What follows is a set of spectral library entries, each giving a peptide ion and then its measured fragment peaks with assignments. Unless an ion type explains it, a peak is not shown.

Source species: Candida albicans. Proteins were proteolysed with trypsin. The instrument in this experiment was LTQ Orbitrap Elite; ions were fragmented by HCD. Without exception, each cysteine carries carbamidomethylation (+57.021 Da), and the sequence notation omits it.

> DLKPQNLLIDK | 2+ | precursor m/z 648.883
129.103|100.0 y1-H2O
130.087|7.2 y1-NH3
147.114|13.0 y1
201.125|12.3 a2
262.141|11.6 y2
375.226|3.5 y3
470.779|4.8 y8++
488.311|2.8 y4
534.828|6.5 y9++
715.437|2.8 y6
922.543|3.2 b8
940.552|28.8 y8
Probability: 0.99

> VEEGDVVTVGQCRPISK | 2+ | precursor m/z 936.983
102.056|6.0 E immonium
129.103|16.8 y1-H2O
147.114|9.3 y1
201.125|39.6 a2
229.119|48.2 b2
234.146|15.1 y2
241.083|6.6 int(EE-H2O)
259.094|6.0 int(EE)
272.126|10.6 int(GDV)
284.090|11.0 int(EGD-H2O)
302.100|20.4 int(EGD)
358.163|16.9 b3
371.197|8.0 int(GDVV)
401.170|14.0 int(EGDV)
431.143|10.8 int(EEGD)
444.285|12.9 y4
502.217|9.6 a5
512.202|19.3 b5-H2O
530.213|44.3 b5
600.390|7.2 y5
601.287|19.8 a6
611.267|7.5 b6-H2O
622.845|7.9 y11++
629.282|30.7 b6
672.379|10.0 y12++
728.349|10.5 b7
758.407|7.2 y14++
760.415|12.3 y6
811.385|9.4 b8-H2O
822.929|10.2 y15++
928.470|14.3 b9
945.499|93.3 y8
1044.570|32.1 y9
1128.596|6.0 y10-NH3
1145.616|100.0 y10
1227.661|5.9 y11-NH3
1244.687|64.2 y11
1343.754|12.9 y12
1515.805|10.3 y14
1516.804|10.5 y14 iso1
Probability: 0.99